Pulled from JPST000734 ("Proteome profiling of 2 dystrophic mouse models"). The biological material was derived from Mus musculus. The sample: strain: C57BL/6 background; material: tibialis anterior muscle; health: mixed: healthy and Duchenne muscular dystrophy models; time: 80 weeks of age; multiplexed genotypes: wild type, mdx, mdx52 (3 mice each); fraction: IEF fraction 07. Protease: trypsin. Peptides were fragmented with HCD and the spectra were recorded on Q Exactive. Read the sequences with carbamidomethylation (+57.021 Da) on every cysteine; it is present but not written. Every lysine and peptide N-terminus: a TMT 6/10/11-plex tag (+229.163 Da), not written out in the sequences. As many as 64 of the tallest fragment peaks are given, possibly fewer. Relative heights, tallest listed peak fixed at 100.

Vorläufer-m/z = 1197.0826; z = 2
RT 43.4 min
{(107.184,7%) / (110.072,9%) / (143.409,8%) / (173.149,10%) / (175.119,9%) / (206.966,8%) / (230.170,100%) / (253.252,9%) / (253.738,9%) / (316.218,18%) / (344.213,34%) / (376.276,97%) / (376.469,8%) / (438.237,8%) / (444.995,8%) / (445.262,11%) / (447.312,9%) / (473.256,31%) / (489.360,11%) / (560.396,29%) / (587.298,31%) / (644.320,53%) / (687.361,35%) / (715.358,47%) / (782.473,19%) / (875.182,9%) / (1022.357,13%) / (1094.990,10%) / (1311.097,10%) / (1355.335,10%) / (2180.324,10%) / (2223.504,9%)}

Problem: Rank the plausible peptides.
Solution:
* NENGAPEDEENFEEAIK (prob. 0.99)

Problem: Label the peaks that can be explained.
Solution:
y1 +K: 376.276
y2 +I: 489.360
y3 +A: 560.396
b1 +N: 344.213
b2 +E: 473.256
b3 +N: 587.298
b4 +G: 644.320
b5 +A: 715.358
a1: 316.218
a2: 445.262
a5: 687.361
cleaved tag: 230.170

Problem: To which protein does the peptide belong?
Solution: NEDD8-activating enzyme E1 regulatory subunit (Nae1, Q8VBW6), residues 254 to 270.

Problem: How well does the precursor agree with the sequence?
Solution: The mass error is +2.9 ppm, as the calculated m/z is 1197.0791.